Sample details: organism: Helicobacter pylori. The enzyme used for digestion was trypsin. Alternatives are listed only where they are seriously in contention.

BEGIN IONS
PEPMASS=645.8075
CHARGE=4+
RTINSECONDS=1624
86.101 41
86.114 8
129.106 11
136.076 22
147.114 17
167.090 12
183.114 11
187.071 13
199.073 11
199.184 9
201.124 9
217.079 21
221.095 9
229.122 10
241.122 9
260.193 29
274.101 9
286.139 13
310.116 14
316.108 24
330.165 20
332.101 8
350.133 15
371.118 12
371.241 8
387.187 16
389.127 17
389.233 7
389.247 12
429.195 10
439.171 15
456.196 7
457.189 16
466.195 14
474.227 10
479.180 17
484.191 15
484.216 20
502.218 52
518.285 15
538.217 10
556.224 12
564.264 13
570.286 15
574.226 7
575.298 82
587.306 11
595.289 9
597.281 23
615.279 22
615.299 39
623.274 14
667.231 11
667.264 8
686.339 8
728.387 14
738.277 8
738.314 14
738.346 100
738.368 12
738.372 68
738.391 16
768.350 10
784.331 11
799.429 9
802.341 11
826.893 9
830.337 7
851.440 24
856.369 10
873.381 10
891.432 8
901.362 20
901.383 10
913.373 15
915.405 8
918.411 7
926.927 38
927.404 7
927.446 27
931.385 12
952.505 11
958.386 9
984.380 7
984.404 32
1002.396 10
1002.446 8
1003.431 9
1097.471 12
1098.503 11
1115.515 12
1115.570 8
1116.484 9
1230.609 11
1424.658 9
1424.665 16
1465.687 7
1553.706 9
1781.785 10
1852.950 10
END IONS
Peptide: LGDTDLIAEVEH(cam)DYTIYGEELK
How sure: favoured, 80%
Could also be: LGDTDLIAEVEHD(cam)YTIYGEELK, outside chance, 5%; LGDTDLIAEVE(cam)HDYTIYGEELK, outside chance, 5%
Peak identities for the leading candidate:
mz,ion
575.298,y(5)
502.218,b(5)
615.299,b(6)
926.927,y(15)^2
260.193,y(2)
851.440,y(7)
597.281,b(6)-H2O
136.076,immonium Y
330.165,int(TDL)
479.180,int(YGEE)
147.114,y(1)
387.187,b(4)
1424.665,y(11)
350.133,int(YGE)
518.285,y(4)
728.387,b(7)
286.139,b(3)
738.368,y(6)
587.306,a(6)
1230.609,y(10)
952.505,y(8)
768.350,y(12)-H2O^2
826.893,y(13)^2
274.101,int(GDT)
799.429,b(8)
1553.706,y(12)
891.432,y(14)^2
1115.570,y(9)
574.226,int(H(cam)DYT)
918.411,y(15)-NH3^2
1465.687,b(13)
389.233,y(3)